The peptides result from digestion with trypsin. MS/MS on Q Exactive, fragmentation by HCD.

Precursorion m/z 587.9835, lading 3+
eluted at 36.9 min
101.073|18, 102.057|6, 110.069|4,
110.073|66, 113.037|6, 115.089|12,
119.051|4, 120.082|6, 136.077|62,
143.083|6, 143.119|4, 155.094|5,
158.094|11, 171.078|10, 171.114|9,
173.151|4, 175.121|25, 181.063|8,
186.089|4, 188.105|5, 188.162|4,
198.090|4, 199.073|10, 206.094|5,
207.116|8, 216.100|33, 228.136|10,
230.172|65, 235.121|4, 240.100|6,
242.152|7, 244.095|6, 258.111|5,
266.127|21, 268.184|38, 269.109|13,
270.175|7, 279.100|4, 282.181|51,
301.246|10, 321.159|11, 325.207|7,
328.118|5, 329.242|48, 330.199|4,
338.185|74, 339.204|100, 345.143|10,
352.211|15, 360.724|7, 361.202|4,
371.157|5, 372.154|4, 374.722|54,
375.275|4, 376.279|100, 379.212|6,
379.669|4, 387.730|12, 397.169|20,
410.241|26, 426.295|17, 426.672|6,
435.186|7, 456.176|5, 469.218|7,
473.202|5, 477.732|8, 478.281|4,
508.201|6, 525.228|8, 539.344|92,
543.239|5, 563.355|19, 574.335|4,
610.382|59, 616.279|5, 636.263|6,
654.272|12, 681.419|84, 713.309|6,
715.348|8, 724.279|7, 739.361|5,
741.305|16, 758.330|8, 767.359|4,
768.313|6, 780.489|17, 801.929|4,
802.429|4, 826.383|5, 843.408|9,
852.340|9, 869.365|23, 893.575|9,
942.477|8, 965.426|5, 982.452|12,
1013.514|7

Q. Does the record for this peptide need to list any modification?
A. Yes, this peptide carries a TMT 6/10/11-plex tag on K13.

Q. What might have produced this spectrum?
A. TNEQMHQLVAAYK(+229.16) (confidence 99%)

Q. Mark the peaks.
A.
| m/z | ion |
|---|---|
| 376.279 | y1 +K(+229.16) |
| 539.344 | y2 +Y |
| 270.175 | y2^2 |
| 610.382 | y3 +A |
| 681.419 | y4 +A |
| 780.489 | y5 +V |
| 893.575 | y6 +L |
| 216.100 | b2 +TN |
| 345.143 | b3 +E |
| 473.202 | b4 +Q |
| 741.305 | b6 +MH |
| 371.157 | b6^2 |
| 869.365 | b7 +Q |
| 435.186 | b7^2 |
| 982.452 | b8 +L |
| 198.090 | b2-H2O |
| 199.073 | b2-NH3 |
| 328.118 | b3-NH3 |
| 456.176 | b4-NH3 |
| 724.279 | b6-NH3 |
| 852.340 | b7-NH3 |
| 426.672 | b7-NH3^2 |
| 965.426 | b8-NH3 |
| 188.105 | a2 |
| 713.309 | a6 |
| 115.089 | internal AA-CO |
| 143.083 | internal AA |
| 143.119 | internal VA-CO |
| 171.114 | internal VA |
| 240.100 | internal EQ-H2O |
| 242.152 | internal QL |
| 244.095 | internal NE |
| 258.111 | internal EQ |
| 266.127 | internal HQ |
| 269.109 | internal MH |
| 372.154 | internal NEQ |
| 379.212 | internal HQL |
| 397.169 | internal QMH |
| 478.281 | internal HQLV |
| 525.228 | internal QMHQ |
| 101.073 | imm(Q) |
| 102.057 | imm(E) |
| 110.073 | imm(H) |
| 136.077 | imm(Y) |
| 230.172 | tag ion |

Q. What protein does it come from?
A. Annexin A6 (Anxa6, P14824, Mus musculus), residues 123 to 135 (other genes whose proteins hold it: 1).